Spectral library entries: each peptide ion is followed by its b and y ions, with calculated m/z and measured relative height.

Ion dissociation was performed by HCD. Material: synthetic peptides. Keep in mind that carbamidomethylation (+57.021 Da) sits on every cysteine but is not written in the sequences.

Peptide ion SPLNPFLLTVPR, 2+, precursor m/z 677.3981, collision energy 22
185.0921 0.08 b2
272.1717 0.16 y2
298.1761 0.13 b3
371.2401 0.08 y3
412.2191 0.61 b4
471.7922 0.14 y8^2
472.2878 0.16 y4
509.2718 0.02 b5
528.8137 0.08 y9^2
585.3719 0.18 y5
633.8821 0.10 y11^2
656.3402 0.02 b6
698.4559 0.07 y6
769.4243 0.05 b7
845.5244 0.07 y7
882.5084 0.05 b8
942.5771 1.00 y8
983.5560 0.03 b9
1056.6200 0.24 y9
1082.6245 0.03 b10
1169.7041 0.07 y10

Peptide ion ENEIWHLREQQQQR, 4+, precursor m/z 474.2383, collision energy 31
175.1190 0.13 y1
244.0928 0.08 b2
303.1775 0.17 y2
373.1354 0.01 b3
405.1825 0.40 b6^2
408.2182 0.41 y9^3
431.2361 0.17 y3
470.2446 0.51 y10^3
486.7521 0.17 y7^2
507.9393 0.18 y11^3
543.2941 0.64 y8^2
550.9535 0.07 y12^3
559.2947 0.05 y4
588.9678 0.02 y13^3
611.8236 1.00 y9^2
687.3533 0.02 y5
704.8633 0.62 y10^2
761.4053 0.11 y11^2

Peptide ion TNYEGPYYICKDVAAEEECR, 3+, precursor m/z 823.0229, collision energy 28
175.1190 0.03 y1
216.0979 0.62 b2
335.1496 0.08 y2
379.1612 0.19 b3
464.1922 0.07 y3
508.2038 0.07 b4
565.2253 0.02 b5
593.2348 0.11 y4
603.7746 0.04 y10^2
683.7899 0.12 y11^2
722.2774 0.12 y5
740.3320 0.09 y12^2
752.8243 0.02 b12^2
793.3145 0.26 y6
821.8636 0.12 y13^2
864.3516 0.39 y7
903.3953 0.03 y14^2
951.9217 0.35 y15^2
963.4200 0.09 y8
980.4324 1.00 y16^2
1044.9537 0.44 y17^2
1078.4470 0.11 y9
1126.4854 0.64 y18^2
1183.5068 0.03 y19^2
1206.5419 0.05 y10
1366.5726 0.07 y11
1479.6566 0.02 y12